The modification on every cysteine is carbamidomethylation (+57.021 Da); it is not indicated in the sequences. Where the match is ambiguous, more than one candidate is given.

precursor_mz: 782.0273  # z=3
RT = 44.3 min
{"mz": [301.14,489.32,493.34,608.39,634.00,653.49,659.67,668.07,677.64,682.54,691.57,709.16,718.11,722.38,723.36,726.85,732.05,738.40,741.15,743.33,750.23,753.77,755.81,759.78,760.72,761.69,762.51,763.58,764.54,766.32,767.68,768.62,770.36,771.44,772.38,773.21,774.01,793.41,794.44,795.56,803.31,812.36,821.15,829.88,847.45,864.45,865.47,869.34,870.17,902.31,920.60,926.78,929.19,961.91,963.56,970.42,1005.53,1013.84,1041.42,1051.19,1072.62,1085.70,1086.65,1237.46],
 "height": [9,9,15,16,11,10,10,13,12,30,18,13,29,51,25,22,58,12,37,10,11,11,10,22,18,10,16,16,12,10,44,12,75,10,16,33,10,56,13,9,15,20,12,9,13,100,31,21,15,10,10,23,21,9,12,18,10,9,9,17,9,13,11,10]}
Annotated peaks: 301.14: b2 | 493.34: y4 | 608.39: y5 | 682.54: b11-H2O 2+ | 691.57: b11 2+ | 722.38: y6 | 723.36: y6 isotope | 732.05: b12-H2O 2+ | 741.15: b12 2+ | 767.68: b13-H2O 2+ | 793.41: y7 | 794.44: y7 isotope | 812.36: b14 2+ | 847.45: y8-NH3 | 864.45: y8 | 865.47: y8 isotope | 869.34: b15 2+ | 926.78: b16 2+ | 963.56: y9 | 970.42: b17 2+ | 1005.53: b8 | 1085.70: b19 2+
Sequence: YHIVYVDDFQTVAANDSCAR
ID confidence: near certain, 99%
Other possibilities: none close
Elemental formula: C102H150N28O34S
Calculated mass: 2343.0590 Da
Precursor mass error: +0.5 ppm
Matched intensity: 51%
Backbone bonds with an ion: 10 of 19
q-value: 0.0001
Precursor neutral mass: 2343.060 Da

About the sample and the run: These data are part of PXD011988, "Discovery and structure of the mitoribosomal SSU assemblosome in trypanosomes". The origin of the sample is Trypanosoma brucei brucei TREU927. Sample conditions: strain: TREU927; material: affinity-purified mitoribosomal small subunit assembly intermediate. The proteins underwent trypsin digestion. Mass spectrometer used: LTQ Orbitrap Elite. Low-resolution MS/MS; allow 0.5 m/z on fragment masses.